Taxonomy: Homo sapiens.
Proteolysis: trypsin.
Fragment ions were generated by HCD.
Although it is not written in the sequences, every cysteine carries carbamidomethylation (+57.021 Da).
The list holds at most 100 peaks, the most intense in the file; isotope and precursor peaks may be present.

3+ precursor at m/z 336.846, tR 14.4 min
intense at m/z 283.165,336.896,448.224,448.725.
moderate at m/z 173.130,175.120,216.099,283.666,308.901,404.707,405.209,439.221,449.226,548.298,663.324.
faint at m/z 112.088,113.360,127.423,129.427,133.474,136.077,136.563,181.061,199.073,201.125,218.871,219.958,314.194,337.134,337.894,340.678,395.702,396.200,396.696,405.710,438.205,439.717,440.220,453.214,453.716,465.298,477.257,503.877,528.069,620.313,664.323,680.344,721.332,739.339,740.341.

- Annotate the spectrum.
  y1 +R = 175.120; y4++ +AYR = 283.165; y5 +D = 680.344; y5++ = 340.678; y6++ +Q = 404.707; y7++ +S = 448.224; b2 +LS = 201.125; y2-NH3 = 314.194; y3-NH3 = 477.257; y4-NH3 = 548.298; y5-NH3 = 663.324; y6-H2O++ = 395.702; y6-NH3++ = 396.200; y7-H2O++ = 439.221; a2 = 173.130; SQ internal = 216.099; immonium R-NH3 = 112.088; immonium Y = 136.077; y4++ M+1 = 283.666; y6++ M+1 = 405.209; y6++ M+2 = 405.710; y7++ M+1 = 448.725; y7++ M+2 = 449.226; y5-NH3 M+1 = 664.323

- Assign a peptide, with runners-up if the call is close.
  LSQDAYRR (very strong)

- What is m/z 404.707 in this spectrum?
  m/z 404.707 is assigned as y6++, that is, the last 6 residues (QDAYRR), charge 2+.